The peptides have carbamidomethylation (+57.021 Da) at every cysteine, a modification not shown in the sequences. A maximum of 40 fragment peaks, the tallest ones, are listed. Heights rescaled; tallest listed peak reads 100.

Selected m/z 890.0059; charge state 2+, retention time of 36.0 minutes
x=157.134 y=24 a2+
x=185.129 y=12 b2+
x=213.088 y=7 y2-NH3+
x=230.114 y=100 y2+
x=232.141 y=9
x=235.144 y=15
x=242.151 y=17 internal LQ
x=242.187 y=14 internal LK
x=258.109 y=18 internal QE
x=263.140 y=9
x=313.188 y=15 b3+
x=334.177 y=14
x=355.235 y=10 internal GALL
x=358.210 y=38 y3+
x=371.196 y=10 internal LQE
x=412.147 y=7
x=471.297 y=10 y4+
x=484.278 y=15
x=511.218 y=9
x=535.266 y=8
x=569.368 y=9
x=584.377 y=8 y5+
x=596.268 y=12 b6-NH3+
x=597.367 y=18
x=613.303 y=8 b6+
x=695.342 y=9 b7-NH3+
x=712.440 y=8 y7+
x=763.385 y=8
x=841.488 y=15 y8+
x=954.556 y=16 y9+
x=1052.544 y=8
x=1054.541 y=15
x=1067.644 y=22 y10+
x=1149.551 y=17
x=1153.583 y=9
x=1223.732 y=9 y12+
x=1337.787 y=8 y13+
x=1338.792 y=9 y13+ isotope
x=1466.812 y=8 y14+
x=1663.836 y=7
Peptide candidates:
1. ALQENGVLLEGALLKPN: 0.99
Modifications: none | Elemental formula: C79H135N21O25 | Error: +1.9 ppm | Measured neutral mass: 1777.997 Da | Residues whose order the peaks leave open: A1-L2, G11-A12, P16-N17

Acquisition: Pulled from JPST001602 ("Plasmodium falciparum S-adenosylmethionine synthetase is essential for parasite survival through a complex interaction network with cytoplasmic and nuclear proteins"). Experimental condition: organism: Plasmodium falciparum; strain: NF54; extract: streptavidin pull-down of biotinylated proteins; method: nanoLC-MS/MS Orbitrap Exploris 480 DDA positive mode. Digest: trypsin. Fragmented using HCD.